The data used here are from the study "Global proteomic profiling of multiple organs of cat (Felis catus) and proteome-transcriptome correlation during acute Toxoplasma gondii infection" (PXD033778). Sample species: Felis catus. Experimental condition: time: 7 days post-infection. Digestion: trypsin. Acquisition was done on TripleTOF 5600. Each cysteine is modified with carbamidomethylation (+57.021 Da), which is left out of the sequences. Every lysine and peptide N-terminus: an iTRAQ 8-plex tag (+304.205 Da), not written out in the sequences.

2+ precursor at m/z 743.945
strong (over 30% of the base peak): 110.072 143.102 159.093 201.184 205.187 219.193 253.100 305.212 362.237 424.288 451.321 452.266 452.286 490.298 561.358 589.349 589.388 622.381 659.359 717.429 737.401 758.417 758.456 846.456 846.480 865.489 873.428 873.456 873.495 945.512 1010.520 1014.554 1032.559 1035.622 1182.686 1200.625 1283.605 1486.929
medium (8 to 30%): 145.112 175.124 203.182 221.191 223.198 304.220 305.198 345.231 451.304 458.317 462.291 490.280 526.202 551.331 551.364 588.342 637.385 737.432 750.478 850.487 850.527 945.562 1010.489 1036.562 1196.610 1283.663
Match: FVADLWK
Conf.: 95%
Alternatives: none
Modifications: only the fixed ones | Formula: C58[13C]14H111N15[15N]2O16 | Bond coverage: 5 of 6 | Protein: Myosin heavy chain 11 (MYH11, A0ABI7XLU1) | Residues: 621-627 | Protein's organism: Felis catus | Observed mass: 1485.875 Da | Order not fixed by the main ion series: V2-A3
Peak annotations:
159.093: imm. W
1035.622: y6
452.286: b1
451.321: y1
737.401: b4
424.288: a1
865.489: y4
622.381: b3
305.212: cleaved tag
1036.562: b6
850.487: b5
637.385: y2
750.478: y3